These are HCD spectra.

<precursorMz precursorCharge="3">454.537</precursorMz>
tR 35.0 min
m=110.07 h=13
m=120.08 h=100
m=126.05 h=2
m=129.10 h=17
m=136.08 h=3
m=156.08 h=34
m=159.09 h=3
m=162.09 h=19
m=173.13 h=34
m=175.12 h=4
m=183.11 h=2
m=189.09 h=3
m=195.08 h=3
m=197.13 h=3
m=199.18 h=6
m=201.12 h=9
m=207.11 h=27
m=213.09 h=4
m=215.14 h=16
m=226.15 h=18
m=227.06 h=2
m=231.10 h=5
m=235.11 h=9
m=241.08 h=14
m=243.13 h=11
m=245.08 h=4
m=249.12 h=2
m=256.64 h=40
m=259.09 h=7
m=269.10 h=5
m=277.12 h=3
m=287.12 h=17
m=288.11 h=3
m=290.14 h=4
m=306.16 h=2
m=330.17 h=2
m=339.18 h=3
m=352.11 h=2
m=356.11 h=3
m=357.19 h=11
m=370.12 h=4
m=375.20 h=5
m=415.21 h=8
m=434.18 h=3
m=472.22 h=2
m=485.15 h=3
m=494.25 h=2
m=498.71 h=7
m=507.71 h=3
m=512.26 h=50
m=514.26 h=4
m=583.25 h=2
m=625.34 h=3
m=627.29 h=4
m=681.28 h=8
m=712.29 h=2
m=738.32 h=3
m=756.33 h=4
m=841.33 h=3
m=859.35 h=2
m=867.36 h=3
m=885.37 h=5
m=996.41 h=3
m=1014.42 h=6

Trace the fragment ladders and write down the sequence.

The neutral mass of the precursor (m/z 454.537, 3+) is 1360.589 Da.

y-ion series, C-terminus onward, starting at 19.018 (water plus a proton):
y1 156.08: +137.06 = H
y2 287.12: +131.04 = M
y3 415.21: +128.09 = K
y4 512.26: +97.05 = P
y5 627.29: +115.03 = D
y6 756.33: +129.04 = E
y7 885.37: +129.04 = E
y8 1014.42: +129.05 = E
From the end of the y ladder to the whole peptide (MH+): 347.18 = an open gap

Partial sequence: [gap 347.18]EEEDPKMH.

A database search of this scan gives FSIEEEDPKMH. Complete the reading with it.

- FSI: calculated 347.185, observed 347.18
Whole peptide: calculated 1360.597 Da, measured 1360.589.

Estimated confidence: confident, 99%
Explained peaks: 120.08 [imm F] | 512.26 [y4] | 256.64 [y4++] | 173.13 [SI-CO internal] | 156.08 [y1] | 207.11 [a2] | 226.15 [PK internal] | 287.12 [y2] | 215.14 [IE-CO internal] | 241.08 [EE-H2O internal] | 110.07 [imm H] | 357.19 [PKM internal] | 243.13 [IE internal] | 201.12 [SI internal] | 235.11 [b2] | 415.21 [y3] | 259.09 [EE internal] | 498.71 [y8-H2O++] | 1014.42 [y8] | 885.37 [y7] | 269.10 [y2-H2O] | 231.10 [EE-CO internal] | 213.09 [DP internal] | 245.08 [ED internal] | 756.33 [y6] | 627.29 [y5] | 434.18 [y7-H2O++] | 738.32 [y6-H2O] | 996.41 [y8-H2O] | 507.71 [y8++] | 867.36 [y7-H2O] | 494.25 [y4-H2O] | 183.11 [SI-H2O internal] | 472.22 [DPKM internal] | 227.06 [ED-H2O internal]